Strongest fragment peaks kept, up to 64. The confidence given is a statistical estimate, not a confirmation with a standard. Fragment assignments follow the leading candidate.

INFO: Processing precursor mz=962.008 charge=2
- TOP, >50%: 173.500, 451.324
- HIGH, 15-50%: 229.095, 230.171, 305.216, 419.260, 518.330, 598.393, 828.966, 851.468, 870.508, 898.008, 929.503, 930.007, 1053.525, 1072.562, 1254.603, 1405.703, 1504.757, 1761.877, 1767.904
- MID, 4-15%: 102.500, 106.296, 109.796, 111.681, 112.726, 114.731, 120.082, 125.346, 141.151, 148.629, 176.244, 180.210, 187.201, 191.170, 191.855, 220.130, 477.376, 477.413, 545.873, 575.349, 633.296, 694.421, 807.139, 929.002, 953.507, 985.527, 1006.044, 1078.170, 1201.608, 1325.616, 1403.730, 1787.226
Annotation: 451.324 = y1, 598.393 = y2, 870.508 = y6, 985.527 = y7, 1072.562 = y8, 1201.608 = y9, 1405.703 = y11, 1504.757 = y12, 419.260 = b1, 518.330 = b2, 575.349 = b3, 851.468 = b5, 1053.525 = b7, 1254.603 = b10, 953.507 = prec-NH3++, 120.082 = imm(F), 305.216 = intact tag
Top hit: (tmtpro)-NVGFESDSGGAFK(tmtpro) (confidence 99%)
Mods: a TMTpro tag on the N-terminus and a TMTpro tag on K13
Elemental formula: C73[13C]14H133N17[15N]4O27
Calculated monoisotopic mass: 1922.0031 Da
Bonds covered: 10 of 12
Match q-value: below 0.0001
From protein: Nuclear pore complex protein Nup50 (Nup50, Q9JIH2)
Location: 47-59
Species: Mus musculus
Observed mass: 1922.001 Da

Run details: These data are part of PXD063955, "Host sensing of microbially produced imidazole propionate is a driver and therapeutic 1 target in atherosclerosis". Organism(s): Mus musculus. Protease for the digest: trypsin. Acquisition: HCD on Orbitrap Fusion.